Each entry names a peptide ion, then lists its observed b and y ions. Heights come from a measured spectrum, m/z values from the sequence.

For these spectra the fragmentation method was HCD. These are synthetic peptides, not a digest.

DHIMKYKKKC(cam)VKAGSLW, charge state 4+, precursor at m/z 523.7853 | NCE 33
205.097 100 y1
253.093 75 b2
318.181 4 y2
366.177 26 b3
458.739 3 b7(2+)
497.218 4 b4
520.623 2 b12(3+)
522.787 4 b8(2+)
544.302 3 b13(3+)
563.309 5 b14(3+)
576.321 5 y14(3+)
586.834 3 b9(2+)
592.320 23 b15(3+)
614.016 3 y15(3+)
630.015 52 b16(3+)
716.384 5 b11(2+)
734.411 1 y12(2+)
780.431 4 b12(2+)
788.376 2 b6
815.950 3 b13(2+)
844.460 5 b14(2+)
887.976 4 b15(2+)

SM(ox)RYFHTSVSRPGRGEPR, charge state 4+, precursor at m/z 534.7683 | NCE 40
175.119 41 y1
235.075 2 b2
272.172 100 y2
337.853 2 y9(3+)
370.876 3 y10(3+)
384.709 7 y7(2+)
391.176 2 b3
399.886 7 y11(3+)
401.214 1 y3
419.687 3 b6(2+)
433.569 8 y12(3+)
458.236 8 y4
462.760 2 y8(2+)
479.255 10 y13(3+)
506.276 4 y9(2+)
528.278 7 y14(3+)
554.239 5 b4
555.810 6 y10(2+)
582.633 8 y15(3+)
599.326 24 y11(2+)
622.301 3 b16(3+)
649.850 22 y12(2+)
701.308 7 b5
718.379 5 y13(2+)
768.411 4 y7

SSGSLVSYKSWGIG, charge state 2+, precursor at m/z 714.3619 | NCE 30
175.071 18 b2
189.123 17 y2
232.093 13 b3
246.145 5 y3
319.125 34 b4
432.209 45 b5
519.256 5 y5
531.277 18 b6
618.309 6 b7
647.351 31 y6
810.414 31 y7
897.446 100 y8
909.468 4 b9
996.500 60 b10
1109.599 14 y10
1182.579 7 b11
1196.631 4 y11
1239.600 24 b12
1253.652 7 y12

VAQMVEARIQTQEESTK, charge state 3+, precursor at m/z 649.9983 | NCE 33
147.113 15 y1
171.113 29 b2
248.160 16 y2
299.171 36 b3
335.193 23 y3
430.212 6 b4
464.235 14 y4
529.280 2 b5
593.278 10 y5
610.318 5 y10(2+)
645.836 47 y11(2+)
710.357 65 y12(2+)
721.336 5 y6
759.892 87 y13(2+)
807.401 2 b14(2+)
822.384 13 y7
825.412 100 y14(2+)
889.441 42 y15(2+)
924.960 39 y16(2+)
950.443 5 y8
1063.527 4 y9
1290.665 2 y11
1419.707 3 y12

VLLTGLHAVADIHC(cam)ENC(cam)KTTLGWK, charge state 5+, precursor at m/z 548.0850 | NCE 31
147.113 56 y1
213.160 89 b2
252.152 4 y4(2+)
333.192 16 y2
390.214 36 y3
417.248 4 y7(2+)
497.263 4 y8(2+)
503.298 25 y4
511.903 42 y12(3+)
549.597 100 y13(3+)
554.284 9 y9(2+)
611.619 5 y15(3+)
644.642 13 y16(3+)
668.321 16 y17(3+)
698.821 67 y11(2+)
705.393 60 y6
714.007 49 y18(3+)
751.702 7 y19(3+)
767.350 42 y12(2+)
770.709 25 y20(3+)
804.391 60 y21(3+)
823.893 29 y13(2+)
833.488 9 y7
842.086 13 y22(3+)
881.406 7 y14(2+)
916.925 24 y15(2+)
966.459 20 y16(2+)
993.519 5 y8
1001.977 27 y17(2+)
1070.507 9 y18(2+)
1107.562 4 y9
1236.604 7 y10
1396.635 5 y11

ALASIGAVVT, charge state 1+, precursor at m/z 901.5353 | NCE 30
120.066 11 y1
185.128 73 b2
219.134 24 y2
256.166 49 b3
343.198 87 b4
513.303 36 b6
584.340 100 b7
683.409 58 b8
782.477 18 b9

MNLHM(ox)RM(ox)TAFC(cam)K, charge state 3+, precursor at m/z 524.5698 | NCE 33
147.113 43 y1
246.091 100 b2
307.143 45 y2
359.175 7 b3
400.189 5 b6(2+)
454.212 26 y3
465.220 13 y7(2+)
496.234 10 b4
525.249 46 y4
538.738 28 y8(2+)
559.749 21 b9(2+)
607.267 63 y9(2+)
626.297 11 y5
633.283 12 b10(2+)
663.809 33 y10(2+)
713.298 5 b11(2+)
720.831 38 y11(2+)
773.332 4 y6
929.433 2 y7

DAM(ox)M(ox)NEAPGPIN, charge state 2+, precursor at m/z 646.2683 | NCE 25
133.061 17 y1
246.145 2 y2
334.107 5 b3
343.198 14 y3
400.219 6 y4
481.142 7 b4
497.272 100 y5
568.309 27 y6
595.185 5 b5
724.228 23 b6
795.265 36 b7
892.318 2 b8
949.339 16 b9
1159.476 4 b11

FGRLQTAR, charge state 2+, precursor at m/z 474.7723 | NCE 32
175.119 100 y1
205.097 11 b2
246.156 11 y2
347.204 14 y3
352.198 3 b6(2+)
361.198 23 b3
372.727 6 y6(2+)
401.238 6 y7(2+)
588.346 51 y5
602.341 14 b5
703.389 17 b6
774.426 29 b7

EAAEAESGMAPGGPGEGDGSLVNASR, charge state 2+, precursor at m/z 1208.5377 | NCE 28
175.119 2 y1
201.087 6 b2
262.151 4 y2
272.124 6 b3
333.188 4 y3
401.167 5 b4
447.231 12 y4
472.204 5 b5
546.299 5 y5
601.246 3 b6
659.383 2 y6
688.278 2 b7
735.353 14 y16(2+)
745.300 7 b8
770.871 5 y17(2+)
803.437 16 y8
876.340 10 b9
918.464 1 y9
947.378 11 b10
975.485 12 y10
1104.528 2 y11
1158.473 1 b13
1161.549 2 y12
1258.602 14 y13
1315.624 8 y14
1372.645 7 y15
1469.698 100 y16
1540.735 18 y17
1671.776 3 y18
1728.797 5 y19
1815.829 5 y20

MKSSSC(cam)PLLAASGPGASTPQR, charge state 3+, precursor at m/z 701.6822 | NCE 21
260.143 5 b2
400.230 16 y3
407.214 97 y8(2+)
435.725 35 y9(2+)
446.207 3 b8(2+)
479.241 20 y10(2+)
501.278 13 y4
502.749 13 b9(2+)
514.760 13 y11(2+)
521.239 3 b5
538.267 21 b10(2+)
550.278 9 y12(2+)
573.786 23 b11(2+)
588.310 34 y5
606.820 4 y13(2+)
617.302 20 b12(2+)
645.813 30 b13(2+)
659.347 13 y6
681.269 7 b6
694.339 5 b14(2+)
711.889 10 y15(2+)
716.369 13 y7
722.850 9 b15(2+)
758.368 11 b16(2+)
801.884 11 b17(2+)
813.421 100 y8
852.408 8 b18(2+)
870.443 47 y9
891.406 10 b8
957.475 35 y10
1004.490 16 b9
1028.512 18 y11
1075.527 13 b10
1099.549 15 y12
1146.565 11 b11
1233.597 15 b12
1290.618 28 b13